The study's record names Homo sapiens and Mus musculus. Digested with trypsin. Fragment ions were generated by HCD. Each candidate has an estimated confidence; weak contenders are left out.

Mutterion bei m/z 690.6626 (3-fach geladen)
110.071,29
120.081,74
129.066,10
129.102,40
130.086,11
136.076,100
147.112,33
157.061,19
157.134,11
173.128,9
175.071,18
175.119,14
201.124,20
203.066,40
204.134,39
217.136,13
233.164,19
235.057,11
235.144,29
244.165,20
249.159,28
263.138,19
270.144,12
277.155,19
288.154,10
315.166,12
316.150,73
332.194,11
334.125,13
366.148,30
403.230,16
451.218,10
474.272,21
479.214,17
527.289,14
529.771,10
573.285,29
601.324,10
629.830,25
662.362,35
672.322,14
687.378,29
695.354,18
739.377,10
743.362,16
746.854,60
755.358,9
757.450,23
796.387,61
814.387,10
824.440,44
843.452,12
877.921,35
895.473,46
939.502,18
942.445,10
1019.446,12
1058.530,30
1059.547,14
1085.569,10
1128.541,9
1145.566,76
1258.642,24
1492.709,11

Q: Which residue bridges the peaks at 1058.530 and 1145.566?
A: Peak-to-peak difference 87.036; matches serine (S), residue mass 87.032.

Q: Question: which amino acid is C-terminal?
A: Lysine, i.e. K.

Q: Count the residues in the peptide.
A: Residue count: 19.

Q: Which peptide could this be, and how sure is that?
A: SDIYVCMISYAHNVAAQGK (secure, 99%)

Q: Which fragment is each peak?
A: 110.071 H immonium | 129.102 y1-H2O | 130.086 y1-NH3 | 136.076 Y immonium | 147.112 y1 | 173.128 IS-CO internal | 175.071 a2 | 201.124 IS internal | 203.066 b2 | 204.134 y2 | 235.057 CM internal | 235.144 YV-CO internal | 249.159 IY-CO internal | 263.138 YV internal | 277.155 IY internal | 288.154 a3 | 315.166 y3-NH3 | 316.150 b3 | 332.194 y3 | 334.125 VCM internal | 366.148 YVC internal | 403.230 y4 | 451.218 a4 | 474.272 y5 | 479.214 b4 | 529.771 y10++ | 573.285 y11++ | 629.830 y12++ | 687.378 y7 | 695.354 y13++ | 746.854 y14++ | 796.387 y15++ | 824.440 y8 | 877.921 y16++ | 895.473 y9 | 1058.530 y10 | 1128.541 y11-NH3 | 1145.566 y11 | 1258.642 y12 | 1492.709 y14

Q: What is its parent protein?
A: Rab GDP dissociation inhibitor alpha (GDI1, P31150, Homo sapiens), residues 330 to 348; number of other genes with the same peptide: 1.

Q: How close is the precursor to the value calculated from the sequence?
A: A theoretical m/z of 690.6643 puts the error at -2.4 ppm.

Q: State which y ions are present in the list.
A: y1, y2, y3, y4, y5, y7, y8, y9, y10, y11, y12, y13, y14, y15 and y16.